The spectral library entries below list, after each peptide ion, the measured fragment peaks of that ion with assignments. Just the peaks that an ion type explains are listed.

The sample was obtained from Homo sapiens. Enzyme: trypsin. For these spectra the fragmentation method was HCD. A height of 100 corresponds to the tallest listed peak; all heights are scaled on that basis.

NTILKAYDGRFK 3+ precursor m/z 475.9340
{120.081, 28} = imm(F)
{129.102, 100} = y1-H2O+
{130.086, 24} = y1-NH3+
{136.076, 55} = imm(Y)
{147.113, 37} = y1+
{187.144, 15} = int. TI-CO
{188.103, 26} = a2+
{197.129, 8} = int. TI-H2O
{215.139, 11} = int. TI
{216.098, 23} = b2+
{242.187, 11} = int. LK
{254.156, 28} = y4++
{277.157, 12} = y2-NH3+
{393.201, 11} = y6++
{428.719, 14} = y7++
{469.930, 11} = prec-H2O+++
{484.253, 8} = y8-NH3++
{492.767, 39} = y8++
{507.305, 20} = y4+
{549.309, 43} = y9++
{605.850, 29} = y10++
{622.330, 23} = y5+
{656.373, 10} = y11++
{785.391, 28} = y6+
{856.432, 56} = y7+
{984.520, 12} = y8+
Conf.: secure, 99%